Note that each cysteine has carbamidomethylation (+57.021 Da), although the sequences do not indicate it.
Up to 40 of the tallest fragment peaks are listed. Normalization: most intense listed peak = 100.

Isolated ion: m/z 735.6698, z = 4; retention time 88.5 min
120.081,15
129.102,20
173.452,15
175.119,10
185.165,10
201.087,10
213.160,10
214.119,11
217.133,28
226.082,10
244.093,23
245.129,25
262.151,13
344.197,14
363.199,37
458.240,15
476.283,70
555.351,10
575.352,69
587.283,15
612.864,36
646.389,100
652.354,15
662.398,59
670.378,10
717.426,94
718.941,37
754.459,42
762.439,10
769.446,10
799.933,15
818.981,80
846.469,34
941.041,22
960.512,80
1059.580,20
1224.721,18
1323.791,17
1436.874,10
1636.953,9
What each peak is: 120.081: immonium F, 175.119: y1, 185.165: internal LV-28, 201.087: internal EA, 213.160: internal LV, 214.119: internal VN, 217.133: internal PF-28, 226.082: internal NE-18, 244.093: internal NE, 245.129: internal PF, 262.151: y2, 344.197: internal PFV, 363.199: y3, 458.240: internal PFVN, 476.283: y4, 555.351: b5, 575.352: y5, 587.283: internal PFVNE, 612.864: b11(2+), 646.389: y6, 652.354: y12(2+), 662.398: b12(2+), 670.378: b6, 717.426: y7, 718.941: b13(2+), 754.459: b14(2+), 799.933: y15-18(2+), 818.981: b15(2+), 846.469: y8, 941.041: b17(2+), 960.512: y9, 1059.580: y10, 1224.721: b11, 1323.791: b12, 1436.874: b13, 1636.953: b15
Suggested sequence: IKEALDKVDLVVIAEPFVNEAAVLTSR [confident, 98%]
Formula: C133H223N33O41
Monoisotopic mass: 2938.6379 Da
Error: +4.1 ppm
Intensity explained: 95%
Bond coverage: 17 of 26
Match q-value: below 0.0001
Source protein: Formate dehydrogenase, catalytic subunit alpha FdhA (fdhA3, A0AA86AQU3)
Residues: 479-505
Taxon: Sulfurospirillum multivorans
Precursor neutral mass: 2938.650 Da

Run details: The study's record names Sulfurospirillum multivorans and Sulfurospirillum cavolei NBRC 109482. Conditions of this sample: material: cells; extract: crude extract, short SDS gel cleanup. Protease used: trypsin. Note that the data were acquired on Orbitrap Fusion with HCD fragmentation.